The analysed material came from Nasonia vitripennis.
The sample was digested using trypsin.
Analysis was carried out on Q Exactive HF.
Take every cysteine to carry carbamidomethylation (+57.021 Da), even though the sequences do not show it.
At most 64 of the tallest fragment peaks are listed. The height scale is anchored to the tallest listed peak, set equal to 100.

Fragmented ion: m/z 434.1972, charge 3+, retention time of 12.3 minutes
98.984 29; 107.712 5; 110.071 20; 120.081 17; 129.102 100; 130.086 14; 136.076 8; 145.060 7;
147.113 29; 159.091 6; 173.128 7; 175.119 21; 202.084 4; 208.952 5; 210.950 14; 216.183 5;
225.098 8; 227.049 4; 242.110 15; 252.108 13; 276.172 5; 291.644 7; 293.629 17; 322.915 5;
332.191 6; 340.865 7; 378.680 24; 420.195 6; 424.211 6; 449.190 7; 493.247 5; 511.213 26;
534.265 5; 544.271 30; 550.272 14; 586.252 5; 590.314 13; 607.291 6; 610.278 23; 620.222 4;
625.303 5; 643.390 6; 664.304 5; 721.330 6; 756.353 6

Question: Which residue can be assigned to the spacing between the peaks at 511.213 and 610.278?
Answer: The distance between the peaks is 99.065, which fits the residue mass of valine (V), 99.068.

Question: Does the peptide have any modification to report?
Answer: Yes, the following: oxidation on M6.

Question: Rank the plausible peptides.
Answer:
- NHCVVM(+15.99)PDANK: very strong, 99%

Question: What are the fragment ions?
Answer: 147.11 -> y(1), 332.19 -> y(3), 544.27 -> y(5), 252.11 -> b(2), 511.21 -> b(4), 610.28 -> b(5), 129.10 -> y(1)-H2O, 130.09 -> y(1)-NH3, 110.07 -> immonium H

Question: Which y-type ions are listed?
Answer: y1, y3 and y5.

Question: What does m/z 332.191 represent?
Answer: It is y(3) at m/z 332.191: the last 3 residues (ANK), charge 1+.